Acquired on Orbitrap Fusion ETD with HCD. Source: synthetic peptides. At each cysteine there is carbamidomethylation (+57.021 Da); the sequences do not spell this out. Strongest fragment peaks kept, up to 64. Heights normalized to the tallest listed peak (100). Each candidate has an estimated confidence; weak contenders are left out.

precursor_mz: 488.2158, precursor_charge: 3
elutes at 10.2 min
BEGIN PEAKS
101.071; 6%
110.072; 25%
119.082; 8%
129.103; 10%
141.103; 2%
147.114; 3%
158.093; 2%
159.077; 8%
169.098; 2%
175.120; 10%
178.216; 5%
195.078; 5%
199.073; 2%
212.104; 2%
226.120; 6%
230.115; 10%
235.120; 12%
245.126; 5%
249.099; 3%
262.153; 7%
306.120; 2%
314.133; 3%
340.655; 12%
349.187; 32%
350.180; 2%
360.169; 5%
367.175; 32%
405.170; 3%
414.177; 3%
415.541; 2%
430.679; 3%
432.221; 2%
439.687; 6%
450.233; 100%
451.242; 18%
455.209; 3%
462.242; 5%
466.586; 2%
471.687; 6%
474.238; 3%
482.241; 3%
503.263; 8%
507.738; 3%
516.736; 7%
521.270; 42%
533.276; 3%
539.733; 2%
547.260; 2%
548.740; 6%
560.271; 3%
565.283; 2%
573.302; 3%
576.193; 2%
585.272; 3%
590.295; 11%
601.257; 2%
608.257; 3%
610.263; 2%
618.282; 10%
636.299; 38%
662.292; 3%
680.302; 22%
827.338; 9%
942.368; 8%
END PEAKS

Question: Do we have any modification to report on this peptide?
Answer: Yes. What should be reported: oxidation on M7 and deamidation on N8.

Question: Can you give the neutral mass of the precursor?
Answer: Result 1461.626 Da; calc: (m/z − 1.00728) × 3.

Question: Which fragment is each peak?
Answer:
- 175.120: y1 +R
- 262.153: y2 +S
- 349.187: y3 +S
- 450.233: y4 +T
- 521.270: y5 +A
- 636.299: y6 +N(+0.98)
- 548.740: y10 2+
- 230.115: b2 +TQ
- 367.175: b3 +H
- 565.283: b5 +PT
- 680.302: b6 +D
- 340.655: b6 2+
- 827.338: b7 +M(+15.99)
- 414.177: b7 2+
- 942.368: b8 +N(+0.98)
- 471.687: b8 2+
- 158.093: y1-NH3
- 245.126: y2-NH3
- 432.221: y4-H2O
- 503.263: y5-H2O
- 618.282: y6-H2O
- 516.736: y10-CH4SO 2+
- 539.733: y10-H2O 2+
- 608.257: y11-H2O 2+
- 212.104: b2-H2O
- 547.260: b5-H2O
- 662.292: b6-H2O
- 405.170: b7-H2O 2+
- 235.120: HP internal
- 314.133: PTD internal
- 576.193: PTDM(+15.99)N(+0.98) internal
- 101.071: Q immonium
- 110.072: H immonium
- 451.242: y4 13C

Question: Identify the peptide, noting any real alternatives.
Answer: TQHPTDM(+15.99)N(+0.98)ATSSR
ID confidence: confident
Alternative assignments: none in contention